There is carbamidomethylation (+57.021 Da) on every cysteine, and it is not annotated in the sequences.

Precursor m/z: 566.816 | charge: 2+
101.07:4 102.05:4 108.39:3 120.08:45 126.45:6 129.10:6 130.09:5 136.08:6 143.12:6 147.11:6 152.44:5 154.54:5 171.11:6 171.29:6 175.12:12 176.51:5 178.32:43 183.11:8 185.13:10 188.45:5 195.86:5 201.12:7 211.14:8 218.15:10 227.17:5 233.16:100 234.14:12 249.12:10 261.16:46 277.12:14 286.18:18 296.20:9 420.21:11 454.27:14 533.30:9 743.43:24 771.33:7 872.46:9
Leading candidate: IFEPILGESK
Est. probability: 99%
Modified residues: none
Formula: C53H85N11O16
Share of listed intensity explained: 63%
Backbone bonds with an ion: 6 of 9
Neutral mass: 1131.617 Da
Residues whose order the peaks leave open: I1-F2, P4-I5, G7-E8
Peak identities:
  147.11 y1
  234.14 y2
  420.21 y4
  533.30 y5
  743.43 y7
  872.46 y8
  261.16 b2
  129.10 y1-18
  130.09 y1-17
  233.16 a2
  143.12 internal-LG-28
  171.11 internal-LG
  211.14 internal-PI
  227.17 internal-IL
  249.12 internal-FE-28
  277.12 internal-FE
  102.05 immonium E
  120.08 immonium F

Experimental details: Biological source: Xenopus laevis. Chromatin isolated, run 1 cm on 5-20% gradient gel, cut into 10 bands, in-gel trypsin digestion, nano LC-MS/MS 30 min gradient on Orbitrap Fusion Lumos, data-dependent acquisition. Protease used: trypsin. The instrument used was Orbitrap Fusion Lumos.